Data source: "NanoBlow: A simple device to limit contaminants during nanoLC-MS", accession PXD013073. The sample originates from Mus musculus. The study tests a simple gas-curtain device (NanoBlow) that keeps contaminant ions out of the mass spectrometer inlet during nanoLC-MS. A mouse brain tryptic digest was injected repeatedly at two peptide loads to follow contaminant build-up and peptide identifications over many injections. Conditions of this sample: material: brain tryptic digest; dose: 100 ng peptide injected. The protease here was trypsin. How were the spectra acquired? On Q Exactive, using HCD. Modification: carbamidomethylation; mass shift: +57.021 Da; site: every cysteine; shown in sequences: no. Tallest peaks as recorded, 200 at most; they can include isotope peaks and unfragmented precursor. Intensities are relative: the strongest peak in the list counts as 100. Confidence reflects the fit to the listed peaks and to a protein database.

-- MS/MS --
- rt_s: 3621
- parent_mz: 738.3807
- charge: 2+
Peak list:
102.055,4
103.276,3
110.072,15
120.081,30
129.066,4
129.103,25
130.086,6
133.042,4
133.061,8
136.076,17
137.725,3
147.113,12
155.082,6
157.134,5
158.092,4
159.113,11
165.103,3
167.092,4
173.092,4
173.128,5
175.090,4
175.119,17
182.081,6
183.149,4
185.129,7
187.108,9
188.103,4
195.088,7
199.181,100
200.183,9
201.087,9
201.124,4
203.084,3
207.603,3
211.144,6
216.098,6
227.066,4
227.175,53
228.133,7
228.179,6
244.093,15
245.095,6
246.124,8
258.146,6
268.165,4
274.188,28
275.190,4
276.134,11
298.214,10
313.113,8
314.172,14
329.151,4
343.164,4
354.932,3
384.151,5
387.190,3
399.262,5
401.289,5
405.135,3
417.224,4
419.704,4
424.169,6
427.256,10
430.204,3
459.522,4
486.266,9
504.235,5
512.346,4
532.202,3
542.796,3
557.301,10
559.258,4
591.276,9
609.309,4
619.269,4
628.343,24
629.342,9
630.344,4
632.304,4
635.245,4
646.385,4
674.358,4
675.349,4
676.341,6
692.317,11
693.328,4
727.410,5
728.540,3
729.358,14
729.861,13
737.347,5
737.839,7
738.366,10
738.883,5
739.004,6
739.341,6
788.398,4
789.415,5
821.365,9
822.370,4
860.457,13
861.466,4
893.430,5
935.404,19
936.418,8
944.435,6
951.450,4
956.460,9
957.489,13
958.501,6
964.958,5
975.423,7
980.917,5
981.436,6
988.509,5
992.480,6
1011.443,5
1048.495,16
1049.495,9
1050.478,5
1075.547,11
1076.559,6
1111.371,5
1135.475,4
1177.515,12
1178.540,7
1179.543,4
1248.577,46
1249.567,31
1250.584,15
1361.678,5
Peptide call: QSNASQALCDIIR
Probability correct: 0.90
Modifications: only the fixed ones
Chemical formula: C59H102N20O22S
Precursor mass error: +18.3 ppm
Bonds covered: 8 of 12
Protein match: Serine/threonine-protein phosphatase 6 regulatory subunit 2 (Ppp6r2, Q8R3Q2)
Residues: 208-220
Species: Mus musculus
Observed mass: 1474.747 Da
Stretches of unproven order: Q1-S2, N3-A4, C9-D10
Matched peaks:
* 133.042 = immonium C(cam)
* 158.092 = y1-NH3
* 175.119 = y1
* 188.103 = a2
* 216.098 = b2
* 313.113 = b3-NH3
* 384.151 = b4-NH3
* 401.289 = y3
* 676.341 = y5
* 729.358 = precursor-H2O(2+)
* 729.861 = precursor-H2O(2+) iso1
* 738.366 = precursor(2+)
* 789.415 = y6
* 860.457 = y7
* 861.466 = y7 iso1
* 988.509 = y8
* 1075.547 = y9
* 1076.559 = y9 iso1